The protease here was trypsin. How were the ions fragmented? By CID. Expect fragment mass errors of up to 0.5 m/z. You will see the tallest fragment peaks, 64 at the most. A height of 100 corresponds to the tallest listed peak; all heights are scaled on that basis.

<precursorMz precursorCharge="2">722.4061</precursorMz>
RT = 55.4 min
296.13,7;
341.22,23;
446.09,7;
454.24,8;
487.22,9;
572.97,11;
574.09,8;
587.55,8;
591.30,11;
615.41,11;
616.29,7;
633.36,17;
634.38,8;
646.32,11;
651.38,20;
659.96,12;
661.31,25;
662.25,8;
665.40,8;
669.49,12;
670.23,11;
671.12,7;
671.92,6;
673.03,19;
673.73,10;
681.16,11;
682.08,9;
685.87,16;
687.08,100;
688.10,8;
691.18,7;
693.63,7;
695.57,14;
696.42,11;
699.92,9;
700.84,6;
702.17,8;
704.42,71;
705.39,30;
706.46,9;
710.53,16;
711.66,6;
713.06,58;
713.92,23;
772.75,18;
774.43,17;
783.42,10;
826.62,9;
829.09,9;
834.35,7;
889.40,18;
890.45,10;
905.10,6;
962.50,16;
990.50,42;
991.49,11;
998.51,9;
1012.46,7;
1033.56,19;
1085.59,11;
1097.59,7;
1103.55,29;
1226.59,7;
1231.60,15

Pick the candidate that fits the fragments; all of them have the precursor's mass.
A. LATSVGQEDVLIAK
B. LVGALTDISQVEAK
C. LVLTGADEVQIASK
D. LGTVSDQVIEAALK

Choice B, LVGALTDISQVEAK. Matching the b and y ions to the spectrum gives 3 for A, 18 for B, 6 for C and 2 for D.

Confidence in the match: secure, 99%
Labelled peaks:
| m/z | ion |
|---|---|
| 341.22 | b4+ |
| 446.09 | y4+ |
| 454.24 | b5+ |
| 661.31 | y6+ |
| 662.25 | y6+ iso1 |
| 670.23 | b7+ |
| 713.06 | p-H2O++ |
| 774.43 | y7+ |
| 783.42 | b8+ |
| 889.40 | y8+ |
| 890.45 | y8+ iso1 |
| 990.50 | y9+ |
| 991.49 | y9+ iso1 |
| 998.51 | b10+ |
| 1085.59 | y10-H2O+ |
| 1097.59 | b11+ |
| 1103.55 | y10+ |
| 1226.59 | b12+ |
| 1231.60 | y12+ |